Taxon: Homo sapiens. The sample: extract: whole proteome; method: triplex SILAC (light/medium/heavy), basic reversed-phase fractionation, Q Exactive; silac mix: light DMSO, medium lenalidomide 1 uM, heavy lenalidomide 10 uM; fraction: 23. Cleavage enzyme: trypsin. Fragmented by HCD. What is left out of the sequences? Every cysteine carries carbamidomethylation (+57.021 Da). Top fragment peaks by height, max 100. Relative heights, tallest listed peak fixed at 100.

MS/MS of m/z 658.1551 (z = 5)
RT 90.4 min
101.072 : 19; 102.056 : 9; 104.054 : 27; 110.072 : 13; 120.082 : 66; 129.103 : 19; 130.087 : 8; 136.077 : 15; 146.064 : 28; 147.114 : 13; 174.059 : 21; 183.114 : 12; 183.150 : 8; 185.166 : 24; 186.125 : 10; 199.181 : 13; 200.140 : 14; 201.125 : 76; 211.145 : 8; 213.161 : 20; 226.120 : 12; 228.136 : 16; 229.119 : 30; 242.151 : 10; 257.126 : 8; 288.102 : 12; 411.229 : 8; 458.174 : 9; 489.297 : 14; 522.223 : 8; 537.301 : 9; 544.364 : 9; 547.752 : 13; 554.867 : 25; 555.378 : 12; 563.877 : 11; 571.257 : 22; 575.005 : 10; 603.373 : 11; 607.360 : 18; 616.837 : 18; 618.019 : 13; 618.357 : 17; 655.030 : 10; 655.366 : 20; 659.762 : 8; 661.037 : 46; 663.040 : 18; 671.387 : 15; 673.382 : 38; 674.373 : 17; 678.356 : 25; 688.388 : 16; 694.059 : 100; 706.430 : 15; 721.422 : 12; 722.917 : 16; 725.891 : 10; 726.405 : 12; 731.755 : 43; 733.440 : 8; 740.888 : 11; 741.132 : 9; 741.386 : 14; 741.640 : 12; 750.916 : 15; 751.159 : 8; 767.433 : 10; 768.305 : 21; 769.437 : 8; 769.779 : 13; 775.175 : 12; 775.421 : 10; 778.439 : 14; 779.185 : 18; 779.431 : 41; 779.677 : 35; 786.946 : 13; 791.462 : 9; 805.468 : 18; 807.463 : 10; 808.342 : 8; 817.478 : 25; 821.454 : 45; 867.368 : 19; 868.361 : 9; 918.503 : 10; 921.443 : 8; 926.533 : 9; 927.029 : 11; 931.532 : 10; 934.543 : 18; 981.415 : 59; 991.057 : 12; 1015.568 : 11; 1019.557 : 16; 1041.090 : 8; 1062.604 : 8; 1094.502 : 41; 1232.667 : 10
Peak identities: 147.114 [y1+]; 211.145 [y6+++]; 817.478 [y8+]; 931.532 [y9+]; 805.468 [y15++]; 537.301 [y15+++]; 575.005 [y16+++]; 926.533 [y17++]; 618.019 [y17+++]; 991.057 [y18++]; 661.037 [y18+++]; 694.059 [y19+++]; 731.755 [y20+++]; 769.437 [y21+++]; 807.463 [y22+++]; 174.059 [b1+]; 288.102 [b2+]; 768.305 [b6+]; 867.368 [b7+]; 981.415 [b8+]; 1094.502 [b9+]; 547.752 [b9++]; 129.103 [y1-H2O+]; 130.087 [y1-NH3+]; 146.064 [a1+]; 102.056 [E immonium]; 104.054 [M immonium]; 110.072 [H immonium]; 618.357 [y17+++ 13C]; 927.029 [y17++ 13C]
Best match: [Acetyl]-MNVDHEVNLLVEEIHRLGSKNADGKLSVK
Est. probability: 99%
Runners-up: none
Calculated mass: 3285.7140 Da
Intensity explained: 36%
Bonds covered: 15 of 28
Measured neutral mass: 3285.739 Da
Residues whose order the peaks leave open: V3-E6, H15-K20, A22-D23, G24-V28